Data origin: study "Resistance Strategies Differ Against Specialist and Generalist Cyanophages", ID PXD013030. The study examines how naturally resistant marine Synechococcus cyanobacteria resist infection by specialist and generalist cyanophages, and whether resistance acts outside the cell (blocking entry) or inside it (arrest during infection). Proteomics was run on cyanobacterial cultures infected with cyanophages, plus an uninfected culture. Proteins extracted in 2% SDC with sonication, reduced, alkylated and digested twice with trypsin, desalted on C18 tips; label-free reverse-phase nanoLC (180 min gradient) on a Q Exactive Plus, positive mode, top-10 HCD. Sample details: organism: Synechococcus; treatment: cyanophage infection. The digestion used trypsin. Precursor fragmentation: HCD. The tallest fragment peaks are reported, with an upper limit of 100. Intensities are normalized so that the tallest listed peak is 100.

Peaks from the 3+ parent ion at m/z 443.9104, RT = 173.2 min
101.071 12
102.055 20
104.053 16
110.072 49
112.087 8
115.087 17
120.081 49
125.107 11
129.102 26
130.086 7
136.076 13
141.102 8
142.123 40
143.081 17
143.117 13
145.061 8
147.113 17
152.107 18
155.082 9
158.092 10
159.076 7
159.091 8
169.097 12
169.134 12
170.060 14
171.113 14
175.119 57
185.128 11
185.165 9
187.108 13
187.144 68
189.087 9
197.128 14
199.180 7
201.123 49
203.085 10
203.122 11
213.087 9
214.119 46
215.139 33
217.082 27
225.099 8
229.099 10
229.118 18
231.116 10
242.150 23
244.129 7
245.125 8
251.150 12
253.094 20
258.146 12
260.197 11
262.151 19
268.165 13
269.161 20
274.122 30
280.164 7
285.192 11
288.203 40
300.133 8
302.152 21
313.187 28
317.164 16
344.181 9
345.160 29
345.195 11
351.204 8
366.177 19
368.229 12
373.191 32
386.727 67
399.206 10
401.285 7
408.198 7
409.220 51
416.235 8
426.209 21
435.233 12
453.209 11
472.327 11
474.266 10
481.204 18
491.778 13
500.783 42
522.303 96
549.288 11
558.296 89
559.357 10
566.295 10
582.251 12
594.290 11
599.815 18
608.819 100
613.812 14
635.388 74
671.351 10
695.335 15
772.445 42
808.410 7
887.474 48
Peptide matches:
1) LTDIDHLLFSR | confident, 99%
Mods: none | Formula: C60H96N16O18 | Monoisotopic mass: 1328.7089 Da | Precursor mass error: +0.4 ppm | Matched intensity: 55% | Bonds covered: 10 of 10 | Observed mass: 1328.709 Da | Order taken from the database: none
Peak identities:
imm(H) 110.072
imm(R-17) 112.087
imm(F) 120.081
y1-17 158.092
y1 175.119
a2 187.144
TD-28 internal 189.087
b2-18 197.128
DI-28 internal 201.123
b2 215.139
TD internal 217.082
DH-28 internal 225.099
DI internal 229.118
y2-17 245.125
HL internal 251.150
DH internal 253.094
y2 262.151
IDH internal 366.177
y6^2 386.727
y3 409.220
y7-18^2 435.233
DIDH internal 481.204
y8-18^2 491.778
y8^2 500.783
y4 522.303
y9-18^2 549.288
y9^2 558.296
y10-18^2 599.815
y10^2 608.819
y5 635.388
b6 695.335
y6 772.445
y7 887.474